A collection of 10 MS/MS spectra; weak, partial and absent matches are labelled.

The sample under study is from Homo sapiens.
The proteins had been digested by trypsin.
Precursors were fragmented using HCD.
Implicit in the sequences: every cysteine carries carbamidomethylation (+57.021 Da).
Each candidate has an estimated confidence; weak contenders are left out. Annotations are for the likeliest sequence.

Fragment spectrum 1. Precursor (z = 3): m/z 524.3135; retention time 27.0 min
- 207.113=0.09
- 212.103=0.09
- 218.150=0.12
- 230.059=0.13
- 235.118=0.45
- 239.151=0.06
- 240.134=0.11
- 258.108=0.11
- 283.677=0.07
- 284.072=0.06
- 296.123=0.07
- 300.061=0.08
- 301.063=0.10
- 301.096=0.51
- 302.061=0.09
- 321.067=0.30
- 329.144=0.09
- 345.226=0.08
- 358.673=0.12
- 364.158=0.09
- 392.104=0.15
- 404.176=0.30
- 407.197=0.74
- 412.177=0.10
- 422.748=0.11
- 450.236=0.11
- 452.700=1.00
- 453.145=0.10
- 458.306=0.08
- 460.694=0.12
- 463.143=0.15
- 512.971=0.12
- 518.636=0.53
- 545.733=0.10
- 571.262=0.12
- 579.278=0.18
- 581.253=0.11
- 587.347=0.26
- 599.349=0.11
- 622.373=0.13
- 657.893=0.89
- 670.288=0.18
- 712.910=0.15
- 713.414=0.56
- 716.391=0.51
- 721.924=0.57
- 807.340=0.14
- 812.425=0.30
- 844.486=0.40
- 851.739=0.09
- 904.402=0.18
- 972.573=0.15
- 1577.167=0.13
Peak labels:
y3+ +VAR: 345.23
y4+ +L: 458.31
y5+ +E: 587.35
y6+ +E: 716.39
y7+ +K: 844.49
y7++: 422.75
y8+ +K: 972.57
y11++ +SAI: 622.37
y12++ +A: 657.89
y13++ +Q: 721.92
b6+: 599.35
y13-H2O++: 712.91
y13-NH3++: 713.41
b2-H2O+: 239.15
b2-NH3+: 240.13
precursor-NH3+++: 518.64
Possible peptides:
- KQASAIKKEELVAR [99%]
Mass error: -1.0 ppm

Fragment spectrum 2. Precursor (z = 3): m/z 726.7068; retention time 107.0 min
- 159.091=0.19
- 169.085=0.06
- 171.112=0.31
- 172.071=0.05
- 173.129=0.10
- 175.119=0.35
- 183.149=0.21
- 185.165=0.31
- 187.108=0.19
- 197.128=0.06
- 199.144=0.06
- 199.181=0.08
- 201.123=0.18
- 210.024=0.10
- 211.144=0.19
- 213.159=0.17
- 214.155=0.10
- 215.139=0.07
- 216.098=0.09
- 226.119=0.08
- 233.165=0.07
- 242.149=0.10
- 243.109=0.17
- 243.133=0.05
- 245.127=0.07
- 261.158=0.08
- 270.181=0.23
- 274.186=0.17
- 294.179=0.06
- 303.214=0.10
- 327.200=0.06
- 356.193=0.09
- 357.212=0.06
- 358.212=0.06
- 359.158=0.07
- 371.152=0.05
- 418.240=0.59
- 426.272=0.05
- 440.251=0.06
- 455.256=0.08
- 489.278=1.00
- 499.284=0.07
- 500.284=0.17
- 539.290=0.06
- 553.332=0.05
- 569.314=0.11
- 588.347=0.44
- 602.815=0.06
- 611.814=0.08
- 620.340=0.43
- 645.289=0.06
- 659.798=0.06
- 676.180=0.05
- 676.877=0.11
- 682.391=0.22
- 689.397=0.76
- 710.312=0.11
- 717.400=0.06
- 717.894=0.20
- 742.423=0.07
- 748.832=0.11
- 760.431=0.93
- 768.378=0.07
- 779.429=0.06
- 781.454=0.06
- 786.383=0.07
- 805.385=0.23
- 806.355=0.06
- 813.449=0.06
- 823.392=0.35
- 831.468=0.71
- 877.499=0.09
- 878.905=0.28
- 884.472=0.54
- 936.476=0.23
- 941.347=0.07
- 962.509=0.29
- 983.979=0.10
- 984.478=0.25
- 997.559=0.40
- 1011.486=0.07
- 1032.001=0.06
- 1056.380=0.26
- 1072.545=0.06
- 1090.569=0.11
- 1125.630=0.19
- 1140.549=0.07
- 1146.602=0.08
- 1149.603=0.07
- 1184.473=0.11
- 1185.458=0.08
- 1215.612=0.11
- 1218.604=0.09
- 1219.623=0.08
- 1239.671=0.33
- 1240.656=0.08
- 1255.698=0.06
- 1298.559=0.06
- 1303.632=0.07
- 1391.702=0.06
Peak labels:
y1+ +R: 175.12
y2+ +V: 274.19
y4+ +GS: 418.24
y5+ +A: 489.28
y6+ +V: 588.35
y7+ +T: 689.40
y8+ +A: 760.43
y9+ +A: 831.47
y10+ +M: 962.51
y11+ +Q: 1090.57
y12+ +E: 1219.62
y14+ +AT: 1391.70
b2+ +GL: 171.11
b3+ +V: 270.18
b4+ +S: 357.21
y8-H2O+: 742.42
y9-H2O+: 813.45
y11-H2O+: 1072.55
y13-NH3+: 1303.63
b5-H2O+: 440.25
b6-H2O+: 553.33
internal AGS: 216.10
internal TEQ: 359.16
Possible peptides:
- GLVSTLQ(deam)SATEQMAATVAGSVR [50%]
- GLVSTLQSATEQMAATVAGSVR at M+1 [45%]

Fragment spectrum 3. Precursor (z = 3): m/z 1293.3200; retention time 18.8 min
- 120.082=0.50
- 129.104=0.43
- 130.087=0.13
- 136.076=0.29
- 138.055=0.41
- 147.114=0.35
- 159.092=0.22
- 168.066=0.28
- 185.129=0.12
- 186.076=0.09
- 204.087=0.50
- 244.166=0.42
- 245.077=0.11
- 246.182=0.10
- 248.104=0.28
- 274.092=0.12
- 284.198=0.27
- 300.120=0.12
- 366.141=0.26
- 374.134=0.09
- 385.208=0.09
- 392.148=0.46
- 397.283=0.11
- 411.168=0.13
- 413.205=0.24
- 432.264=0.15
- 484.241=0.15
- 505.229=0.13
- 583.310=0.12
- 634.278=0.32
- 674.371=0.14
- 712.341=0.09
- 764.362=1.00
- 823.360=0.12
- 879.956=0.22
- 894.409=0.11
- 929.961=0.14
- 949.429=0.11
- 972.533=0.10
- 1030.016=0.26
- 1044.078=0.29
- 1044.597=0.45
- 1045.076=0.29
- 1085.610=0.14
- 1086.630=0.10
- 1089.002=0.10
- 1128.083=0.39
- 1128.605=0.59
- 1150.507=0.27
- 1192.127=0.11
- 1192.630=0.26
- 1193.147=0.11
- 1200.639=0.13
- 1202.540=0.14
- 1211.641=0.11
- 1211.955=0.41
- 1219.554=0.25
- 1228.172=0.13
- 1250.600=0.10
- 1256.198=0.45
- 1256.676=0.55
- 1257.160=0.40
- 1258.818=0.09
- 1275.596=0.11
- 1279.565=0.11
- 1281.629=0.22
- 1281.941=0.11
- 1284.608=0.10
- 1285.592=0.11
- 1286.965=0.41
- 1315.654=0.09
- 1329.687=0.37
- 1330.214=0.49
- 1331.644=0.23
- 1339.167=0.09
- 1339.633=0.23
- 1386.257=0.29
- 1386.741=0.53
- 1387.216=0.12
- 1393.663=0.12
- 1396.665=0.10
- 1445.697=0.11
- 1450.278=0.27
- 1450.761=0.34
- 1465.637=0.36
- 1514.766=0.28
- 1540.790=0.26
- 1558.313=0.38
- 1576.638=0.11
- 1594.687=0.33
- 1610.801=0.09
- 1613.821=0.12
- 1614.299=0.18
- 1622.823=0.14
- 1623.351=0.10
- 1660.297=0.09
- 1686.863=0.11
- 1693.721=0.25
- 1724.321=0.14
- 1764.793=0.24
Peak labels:
y1+ +K: 147.11
y2+ +V: 246.18
y3+ +W: 432.26
y5+ +NQ: 674.37
y8+ +ANI: 972.53
y9+ +L: 1085.61
y10+ +D: 1200.64
y11+ +D: 1315.65
y16++: 929.96
y18++ +SL: 1030.02
y20++ +PV: 1128.08
y21++ +K: 1192.13
y24++ +FGA: 1329.69
y25++ +L: 1386.26
y26++ +Q: 1450.28
y27++ +E: 1514.77
y28++ +S: 1558.31
y30++ +EQ: 1686.86
b2+ +ED: 245.08
b3+ +F: 392.15
b4+ +L: 505.23
b5+ +E: 634.28
b10+: 1219.55
b23++: 1281.63
b24++ +D: 1339.17
b25++ +D: 1396.67
y1-H2O+: 129.10
y1-NH3+: 130.09
y29-NH3++: 1613.82
b3-H2O+: 374.13
b10-NH3+: 1202.54
precursor-H2O+++: 1286.97
F immonium: 120.08
W immonium: 159.09
y21++ M+1: 1192.63
Possible peptides:
- EDFLEQSEQLFGAKPVSLTGKQEDDLANINQWVK at M+1 [90%]

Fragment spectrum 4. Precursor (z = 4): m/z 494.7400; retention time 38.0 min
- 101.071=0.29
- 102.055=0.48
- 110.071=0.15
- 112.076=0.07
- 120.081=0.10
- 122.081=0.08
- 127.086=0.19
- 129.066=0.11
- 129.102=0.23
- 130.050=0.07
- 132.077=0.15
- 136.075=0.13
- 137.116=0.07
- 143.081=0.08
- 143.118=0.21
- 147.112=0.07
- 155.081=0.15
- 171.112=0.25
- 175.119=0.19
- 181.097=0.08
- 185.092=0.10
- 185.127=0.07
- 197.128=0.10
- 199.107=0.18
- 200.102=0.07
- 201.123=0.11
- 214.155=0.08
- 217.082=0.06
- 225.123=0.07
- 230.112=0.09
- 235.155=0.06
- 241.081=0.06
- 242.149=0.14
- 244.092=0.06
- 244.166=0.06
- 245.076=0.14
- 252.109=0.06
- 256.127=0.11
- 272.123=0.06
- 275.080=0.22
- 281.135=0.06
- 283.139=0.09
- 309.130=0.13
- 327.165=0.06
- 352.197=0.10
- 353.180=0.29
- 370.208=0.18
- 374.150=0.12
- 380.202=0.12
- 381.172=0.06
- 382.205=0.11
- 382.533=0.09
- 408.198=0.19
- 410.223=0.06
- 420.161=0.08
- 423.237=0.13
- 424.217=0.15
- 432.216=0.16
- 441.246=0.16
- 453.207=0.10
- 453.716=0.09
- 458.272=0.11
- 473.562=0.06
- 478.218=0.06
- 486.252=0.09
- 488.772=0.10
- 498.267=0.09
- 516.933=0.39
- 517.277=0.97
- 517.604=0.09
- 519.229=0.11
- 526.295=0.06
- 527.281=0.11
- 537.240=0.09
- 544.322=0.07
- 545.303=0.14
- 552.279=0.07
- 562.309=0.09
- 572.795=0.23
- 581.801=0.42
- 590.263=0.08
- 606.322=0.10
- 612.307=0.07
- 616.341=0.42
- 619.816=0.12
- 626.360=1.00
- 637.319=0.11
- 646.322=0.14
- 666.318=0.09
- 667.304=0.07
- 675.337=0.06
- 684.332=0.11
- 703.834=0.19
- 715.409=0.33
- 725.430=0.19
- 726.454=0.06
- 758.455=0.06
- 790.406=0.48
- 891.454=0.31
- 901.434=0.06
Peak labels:
y1+ +K: 147.11
y2+ +P: 244.17
y5+ +PER: 626.36
y6+ +V: 725.43
y9++ +GGH: 488.77
y10++ +G: 517.28
y11++ +E: 581.80
y12++ +E: 646.32
y13++ +D: 703.83
b2+ +QL: 242.15
b3+ +Q: 370.21
b4+ +A: 441.25
b6+ +QD: 684.33
y1-H2O+: 129.10
y11-H2O++: 572.80
y12-H2O++: 637.32
b2-NH3+: 225.12
b3-H2O+: 352.20
b3-NH3+: 353.18
b4-H2O+: 423.24
b4-NH3+: 424.22
b5-NH3+: 552.28
b6-H2O+: 666.32
b6-NH3+: 667.30
a1+: 101.07
a2+: 214.16
internal EGG: 244.09
internal GGH: 252.11
internal GGGH: 309.13
E immonium: 102.06
H immonium: 110.07
Possible peptides:
- QLQAQDEEGGGHVPERPK at M+1 [65%]
- QLQAQ(deam)DEEGGGHVPERPK [20%]

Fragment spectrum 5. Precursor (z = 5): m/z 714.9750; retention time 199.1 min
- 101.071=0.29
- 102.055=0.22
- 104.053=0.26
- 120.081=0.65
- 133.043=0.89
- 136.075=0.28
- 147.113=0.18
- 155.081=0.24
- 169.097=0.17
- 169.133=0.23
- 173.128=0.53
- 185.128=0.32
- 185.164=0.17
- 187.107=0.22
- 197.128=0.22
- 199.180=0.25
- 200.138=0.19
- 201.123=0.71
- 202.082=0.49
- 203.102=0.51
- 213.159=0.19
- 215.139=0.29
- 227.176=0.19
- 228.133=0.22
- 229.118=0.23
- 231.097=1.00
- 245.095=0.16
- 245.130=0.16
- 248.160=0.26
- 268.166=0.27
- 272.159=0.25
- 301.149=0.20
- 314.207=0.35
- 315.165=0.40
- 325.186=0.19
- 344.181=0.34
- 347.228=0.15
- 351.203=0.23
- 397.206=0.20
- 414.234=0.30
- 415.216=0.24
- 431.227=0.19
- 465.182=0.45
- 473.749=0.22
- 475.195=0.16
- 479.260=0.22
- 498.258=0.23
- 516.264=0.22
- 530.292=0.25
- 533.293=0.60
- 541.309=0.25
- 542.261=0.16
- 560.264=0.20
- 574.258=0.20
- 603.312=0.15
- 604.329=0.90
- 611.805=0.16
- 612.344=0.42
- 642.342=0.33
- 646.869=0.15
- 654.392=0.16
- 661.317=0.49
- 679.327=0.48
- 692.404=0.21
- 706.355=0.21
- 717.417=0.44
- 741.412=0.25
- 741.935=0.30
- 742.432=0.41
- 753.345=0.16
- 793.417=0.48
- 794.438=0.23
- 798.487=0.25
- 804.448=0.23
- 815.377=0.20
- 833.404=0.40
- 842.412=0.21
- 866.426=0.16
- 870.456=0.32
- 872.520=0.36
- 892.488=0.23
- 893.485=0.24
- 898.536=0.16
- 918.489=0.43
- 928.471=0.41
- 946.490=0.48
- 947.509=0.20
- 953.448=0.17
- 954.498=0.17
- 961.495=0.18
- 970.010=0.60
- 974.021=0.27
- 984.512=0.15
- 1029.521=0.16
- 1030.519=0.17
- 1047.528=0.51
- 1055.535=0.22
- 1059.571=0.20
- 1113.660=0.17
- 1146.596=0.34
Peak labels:
y1+ +K: 147.11
y2+ +T: 248.16
y3+ +V: 347.23
y5+ +GE: 533.29
y6+ +A: 604.33
y7+ +L: 717.42
y8+ +S: 804.45
y9+ +N: 918.49
y10+ +E: 1047.53
y11+ +V: 1146.60
y19++: 970.01
b2+ +TE: 231.10
b3+ +L: 344.18
b4+ +A: 415.22
b5+ +T: 516.26
b6+ +Y: 679.33
b8+ +PG: 833.40
b9+ +I: 946.49
b10+ +I: 1059.57
y10-H2O+: 1029.52
y19-NH3++: 961.50
b4-H2O+: 397.21
b5-H2O+: 498.26
b6-H2O+: 661.32
b9-H2O+: 928.47
a2+: 203.10
internal PGI: 268.17
internal SLA: 272.16
internal VSN: 301.15
internal SNI: 315.17
internal PVQ: 325.19
internal PGPV: 351.20
internal IVSN: 414.23
internal YPGI: 431.23
internal SNIC: 475.20
internal PGPVQ: 479.26
Q immonium: 101.07
E immonium: 102.06
C(cam) immonium: 133.04
Y immonium: 136.08
y10-H2O+ M+1: 1030.52
Possible peptides:
- TELATYPGIIVSNICPGPVQSNIVENSLAGEVTK [99%]
Mass error: +2.8 ppm

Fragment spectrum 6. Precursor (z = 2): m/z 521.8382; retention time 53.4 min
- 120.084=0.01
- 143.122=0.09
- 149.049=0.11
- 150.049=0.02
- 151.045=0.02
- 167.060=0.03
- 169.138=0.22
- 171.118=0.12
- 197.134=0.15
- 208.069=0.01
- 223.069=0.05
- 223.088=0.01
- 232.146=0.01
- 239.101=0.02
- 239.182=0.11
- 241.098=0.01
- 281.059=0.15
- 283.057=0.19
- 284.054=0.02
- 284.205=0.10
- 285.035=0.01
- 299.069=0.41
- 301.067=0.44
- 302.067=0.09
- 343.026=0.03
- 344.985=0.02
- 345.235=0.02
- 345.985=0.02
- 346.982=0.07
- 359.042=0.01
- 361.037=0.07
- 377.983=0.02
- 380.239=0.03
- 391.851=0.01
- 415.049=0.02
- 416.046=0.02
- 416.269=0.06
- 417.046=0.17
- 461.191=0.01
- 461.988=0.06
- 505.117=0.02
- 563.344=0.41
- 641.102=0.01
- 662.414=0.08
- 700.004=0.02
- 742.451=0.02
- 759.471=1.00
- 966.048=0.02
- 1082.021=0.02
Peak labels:
y6-NH3+: 742.45
b4-NH3++: 232.15
F immonium: 120.08
Possible peptides:
- (ac)-LKPVFIRK [60%]

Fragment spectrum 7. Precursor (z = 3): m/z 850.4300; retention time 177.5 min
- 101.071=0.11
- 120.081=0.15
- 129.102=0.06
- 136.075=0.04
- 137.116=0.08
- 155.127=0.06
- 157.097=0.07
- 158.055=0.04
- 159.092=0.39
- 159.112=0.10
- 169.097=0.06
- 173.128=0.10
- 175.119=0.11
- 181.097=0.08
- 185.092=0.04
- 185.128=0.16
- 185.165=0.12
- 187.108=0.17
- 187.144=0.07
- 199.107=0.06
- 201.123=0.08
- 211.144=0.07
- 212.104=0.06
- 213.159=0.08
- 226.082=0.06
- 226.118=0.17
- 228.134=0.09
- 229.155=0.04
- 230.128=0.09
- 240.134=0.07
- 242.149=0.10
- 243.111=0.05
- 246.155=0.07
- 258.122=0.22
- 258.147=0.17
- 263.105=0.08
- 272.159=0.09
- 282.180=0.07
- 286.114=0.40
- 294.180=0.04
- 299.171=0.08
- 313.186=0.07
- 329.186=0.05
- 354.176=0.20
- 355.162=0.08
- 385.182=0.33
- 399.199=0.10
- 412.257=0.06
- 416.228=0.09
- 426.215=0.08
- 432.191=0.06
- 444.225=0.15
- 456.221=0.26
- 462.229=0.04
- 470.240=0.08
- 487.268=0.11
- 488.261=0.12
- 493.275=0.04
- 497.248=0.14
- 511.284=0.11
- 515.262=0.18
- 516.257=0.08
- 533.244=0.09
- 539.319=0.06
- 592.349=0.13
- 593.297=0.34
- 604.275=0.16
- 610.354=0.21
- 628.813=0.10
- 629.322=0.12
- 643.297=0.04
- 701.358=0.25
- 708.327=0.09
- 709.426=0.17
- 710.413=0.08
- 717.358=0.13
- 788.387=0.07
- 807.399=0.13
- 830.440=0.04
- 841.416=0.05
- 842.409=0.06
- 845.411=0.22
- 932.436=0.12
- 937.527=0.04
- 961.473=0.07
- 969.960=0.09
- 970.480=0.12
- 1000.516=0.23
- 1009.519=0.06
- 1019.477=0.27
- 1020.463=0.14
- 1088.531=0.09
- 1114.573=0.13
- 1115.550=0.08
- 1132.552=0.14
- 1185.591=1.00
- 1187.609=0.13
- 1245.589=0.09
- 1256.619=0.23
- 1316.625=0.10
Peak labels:
y1+ +R: 175.12
y2+ +A: 246.16
y4+ +SE: 462.23
y7+ +PAA: 701.36
y8+ +S: 788.39
y9+ +G: 845.41
y10+ +S: 932.44
y11+ +S: 1019.48
y12+ +L: 1132.55
y19++: 970.48
b6+: 511.28
b7+ +V: 610.35
y4-H2O+: 444.23
y5-H2O+: 515.26
y19-H2O++: 961.47
b6-H2O+: 493.28
b7-H2O+: 592.35
a2+: 101.07
internal AAP: 240.13
internal PQ(deam)Q: 355.16
Possible peptides:
- GAAPTLVPQ(deam)QPEQVLSSGSPAASEAR [30%]
- GAAPTLVPQQPEQ(deam)VLSSGSPAASEAR [30%]
- GAAPTLVPQQ(deam)PEQVLSSGSPAASEAR [25%]

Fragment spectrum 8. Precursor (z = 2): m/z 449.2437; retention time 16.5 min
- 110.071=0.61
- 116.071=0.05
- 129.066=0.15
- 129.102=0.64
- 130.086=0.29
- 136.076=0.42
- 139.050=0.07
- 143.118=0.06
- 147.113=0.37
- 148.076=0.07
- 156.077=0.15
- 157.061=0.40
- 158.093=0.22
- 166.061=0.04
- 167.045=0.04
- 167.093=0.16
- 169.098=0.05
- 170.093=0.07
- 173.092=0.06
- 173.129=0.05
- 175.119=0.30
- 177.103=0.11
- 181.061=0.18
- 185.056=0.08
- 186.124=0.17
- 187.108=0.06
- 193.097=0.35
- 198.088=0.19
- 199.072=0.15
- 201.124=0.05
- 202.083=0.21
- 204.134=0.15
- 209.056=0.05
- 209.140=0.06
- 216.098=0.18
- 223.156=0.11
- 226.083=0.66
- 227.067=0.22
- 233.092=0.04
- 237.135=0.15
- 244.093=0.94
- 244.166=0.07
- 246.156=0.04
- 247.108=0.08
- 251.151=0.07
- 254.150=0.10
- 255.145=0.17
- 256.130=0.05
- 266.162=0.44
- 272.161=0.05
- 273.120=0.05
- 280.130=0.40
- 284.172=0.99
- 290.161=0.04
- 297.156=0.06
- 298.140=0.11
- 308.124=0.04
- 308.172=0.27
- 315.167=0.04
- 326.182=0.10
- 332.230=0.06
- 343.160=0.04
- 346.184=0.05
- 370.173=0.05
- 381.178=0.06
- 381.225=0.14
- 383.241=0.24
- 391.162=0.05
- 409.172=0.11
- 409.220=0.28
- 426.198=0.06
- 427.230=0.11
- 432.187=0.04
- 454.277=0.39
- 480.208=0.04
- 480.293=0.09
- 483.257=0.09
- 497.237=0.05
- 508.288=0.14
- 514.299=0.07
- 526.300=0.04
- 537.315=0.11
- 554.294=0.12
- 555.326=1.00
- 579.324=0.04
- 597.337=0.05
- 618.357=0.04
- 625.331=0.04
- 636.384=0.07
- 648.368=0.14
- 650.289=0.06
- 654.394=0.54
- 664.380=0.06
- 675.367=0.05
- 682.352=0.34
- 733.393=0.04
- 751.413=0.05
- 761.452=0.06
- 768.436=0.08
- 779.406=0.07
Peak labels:
y1+ +K: 147.11
y2+ +H: 284.17
y3+ +V: 383.24
y4+ +A: 454.28
y5+ +T: 555.33
y6+ +V: 654.39
y7+ +N: 768.44
b2+ +(ac)-SN: 244.09
b3+ +V: 343.16
y1-H2O+: 129.10
y1-NH3+: 130.09
y2-H2O+: 266.16
y5-H2O+: 537.32
y6-H2O+: 636.38
y7-NH3+: 751.41
b2-H2O+: 226.08
b2-NH3+: 227.07
b4-H2O+: 426.20
b5-H2O+: 497.24
a2+: 216.10
a3+: 315.17
internal TA: 173.09
internal VT-CO: 173.13
internal VT: 201.12
internal VH-CO: 209.14
internal VH: 237.14
internal VTA-H2O: 254.15
internal VTA: 272.16
internal AVH: 308.17
internal TAVH: 409.22
H immonium: 110.07
Possible peptides:
- (ac)-SNVTAVHK [99%]
Mass error: +1.4 ppm

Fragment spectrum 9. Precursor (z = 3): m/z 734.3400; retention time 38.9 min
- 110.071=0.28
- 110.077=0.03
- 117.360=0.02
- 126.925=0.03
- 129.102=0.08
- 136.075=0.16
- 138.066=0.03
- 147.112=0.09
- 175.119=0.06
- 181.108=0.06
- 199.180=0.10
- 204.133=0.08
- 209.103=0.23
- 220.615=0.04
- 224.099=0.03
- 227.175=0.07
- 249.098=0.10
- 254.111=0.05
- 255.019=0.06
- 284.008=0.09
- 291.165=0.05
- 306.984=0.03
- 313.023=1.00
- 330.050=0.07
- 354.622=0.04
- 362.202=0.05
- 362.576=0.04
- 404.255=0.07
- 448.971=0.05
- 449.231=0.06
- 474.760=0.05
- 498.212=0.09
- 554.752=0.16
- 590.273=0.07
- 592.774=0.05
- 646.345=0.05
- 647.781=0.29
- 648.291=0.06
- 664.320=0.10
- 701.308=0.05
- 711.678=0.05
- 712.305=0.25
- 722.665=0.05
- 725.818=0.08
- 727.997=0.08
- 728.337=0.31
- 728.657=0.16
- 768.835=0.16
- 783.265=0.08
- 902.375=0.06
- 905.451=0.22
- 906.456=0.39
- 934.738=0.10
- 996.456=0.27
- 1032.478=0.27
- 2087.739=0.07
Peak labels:
y1+ +K: 147.11
y2+ +G: 204.13
y3+ +S: 291.17
y4+ +A: 362.20
y5+ +S: 449.23
y7+ +TN: 664.32
y9+ +EI: 906.46
y18++: 996.46
b2+ +HA: 209.10
b8++: 498.21
b9++ +L: 554.75
b10++ +A: 590.27
b11++ +D: 647.78
b12++ +E: 712.31
b13++ +I: 768.84
y1-H2O+: 129.10
a2+: 181.11
precursor-H2O+++: 728.00
precursor-NH3+++: 728.34
H immonium: 110.07
Possible peptides:
- HAEQERDELADEITNSASGK at M+1 [90%]

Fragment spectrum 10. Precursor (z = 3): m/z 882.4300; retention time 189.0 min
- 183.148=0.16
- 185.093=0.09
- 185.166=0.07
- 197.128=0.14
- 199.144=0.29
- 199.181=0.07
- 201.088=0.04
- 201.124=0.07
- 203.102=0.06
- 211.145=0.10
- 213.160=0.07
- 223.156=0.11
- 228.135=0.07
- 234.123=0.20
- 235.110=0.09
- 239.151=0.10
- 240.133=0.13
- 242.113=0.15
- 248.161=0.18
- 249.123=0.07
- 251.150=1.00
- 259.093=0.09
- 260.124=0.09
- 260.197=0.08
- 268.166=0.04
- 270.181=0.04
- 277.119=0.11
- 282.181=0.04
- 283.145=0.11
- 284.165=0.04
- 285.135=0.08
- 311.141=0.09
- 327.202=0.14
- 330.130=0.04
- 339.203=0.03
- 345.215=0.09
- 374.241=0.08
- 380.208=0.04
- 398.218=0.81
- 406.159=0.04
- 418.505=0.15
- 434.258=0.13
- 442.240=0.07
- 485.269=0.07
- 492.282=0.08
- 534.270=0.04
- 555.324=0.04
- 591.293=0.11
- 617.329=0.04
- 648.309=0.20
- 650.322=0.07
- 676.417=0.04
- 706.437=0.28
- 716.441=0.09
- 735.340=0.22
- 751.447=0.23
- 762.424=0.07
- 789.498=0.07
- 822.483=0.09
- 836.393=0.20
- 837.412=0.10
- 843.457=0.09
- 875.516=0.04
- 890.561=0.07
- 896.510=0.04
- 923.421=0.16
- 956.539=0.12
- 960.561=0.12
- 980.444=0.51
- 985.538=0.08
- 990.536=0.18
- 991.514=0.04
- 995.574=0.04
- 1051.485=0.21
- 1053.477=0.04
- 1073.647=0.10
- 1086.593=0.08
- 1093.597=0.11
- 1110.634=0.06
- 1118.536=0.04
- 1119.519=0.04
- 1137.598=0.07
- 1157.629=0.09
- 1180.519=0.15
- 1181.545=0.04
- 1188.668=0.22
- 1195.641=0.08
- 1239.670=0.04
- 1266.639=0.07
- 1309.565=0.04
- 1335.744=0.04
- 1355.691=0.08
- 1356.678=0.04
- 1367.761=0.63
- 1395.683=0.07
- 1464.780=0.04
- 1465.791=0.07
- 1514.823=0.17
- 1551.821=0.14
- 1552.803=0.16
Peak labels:
y2+ +LK: 260.20
y3+ +N: 374.24
y4+ +C: 534.27
y5+ +G: 591.29
y6+ +G: 648.31
y7+ +S: 735.34
y8+ +T: 836.39
y9+ +S: 923.42
y10+ +G: 980.44
y11+ +A: 1051.49
y12+ +E: 1180.52
y13+ +E: 1309.57
y20++: 1053.48
b2+ +VV: 199.14
b3+ +A: 270.18
b4+ +G: 327.20
b7+ +VLH: 676.42
b8+ +L: 789.50
b10+ +GN: 960.56
b11+ +I: 1073.65
b12+ +D: 1188.67
b13+ +F: 1335.74
b14+ +E: 1464.78
internal VAG: 228.14
internal EEA: 330.13
internal FEE: 406.16
b14+ M+1: 1465.79
Possible peptides:
- VVAGVLHLGNIDFEEAGSTSGGCNLK at M+1 [90%]